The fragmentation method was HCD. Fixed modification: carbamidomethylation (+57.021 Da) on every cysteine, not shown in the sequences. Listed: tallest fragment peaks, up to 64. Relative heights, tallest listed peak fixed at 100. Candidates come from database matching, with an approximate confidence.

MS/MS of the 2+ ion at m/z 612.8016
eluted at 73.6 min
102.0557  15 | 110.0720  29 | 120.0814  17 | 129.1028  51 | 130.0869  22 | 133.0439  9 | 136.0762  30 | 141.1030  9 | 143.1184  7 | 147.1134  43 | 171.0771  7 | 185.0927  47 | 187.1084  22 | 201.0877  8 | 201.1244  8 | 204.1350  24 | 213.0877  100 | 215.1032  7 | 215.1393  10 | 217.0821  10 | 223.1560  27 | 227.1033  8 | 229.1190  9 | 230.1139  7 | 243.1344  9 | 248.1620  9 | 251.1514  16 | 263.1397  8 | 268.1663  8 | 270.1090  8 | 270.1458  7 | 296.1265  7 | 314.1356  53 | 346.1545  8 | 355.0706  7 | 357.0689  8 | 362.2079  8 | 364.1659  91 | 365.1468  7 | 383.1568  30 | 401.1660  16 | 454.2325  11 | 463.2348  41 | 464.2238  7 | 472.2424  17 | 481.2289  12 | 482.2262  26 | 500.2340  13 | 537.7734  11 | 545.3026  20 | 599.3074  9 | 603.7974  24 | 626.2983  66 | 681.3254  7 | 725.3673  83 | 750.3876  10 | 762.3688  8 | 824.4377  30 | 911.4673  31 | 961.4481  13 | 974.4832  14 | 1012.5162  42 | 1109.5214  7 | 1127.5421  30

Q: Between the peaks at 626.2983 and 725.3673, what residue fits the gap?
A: That is a gap of 99.0690, so it matches valine (V) (residue mass 99.0684).

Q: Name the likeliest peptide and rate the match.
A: PDTSVVYVCGK
Reliability: 0.99

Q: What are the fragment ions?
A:
y1-H2O	129.1028
y1-NH3	130.0869
immonium C(cam)	133.0439
immonium Y	136.0762
y1	147.1134
a2	185.0927
y2-NH3	187.1084
y2	204.1350
b2	213.0877
internal DT	217.0821
internal VY	263.1397
b3-H2O	296.1265
b3	314.1356
y3-H2O	346.1545
internal VVY	362.2079
y3	364.1659
b4-H2O	383.1568
b4	401.1660
y4	463.2348
a5	472.2424
b5-H2O	482.2262
b5	500.2340
b6	599.3074
precursor-H2O(2+)	603.7974
y5	626.2983
y6	725.3673
b7	762.3688
y7	824.4377
y8	911.4673
y9	1012.5162
y10	1127.5421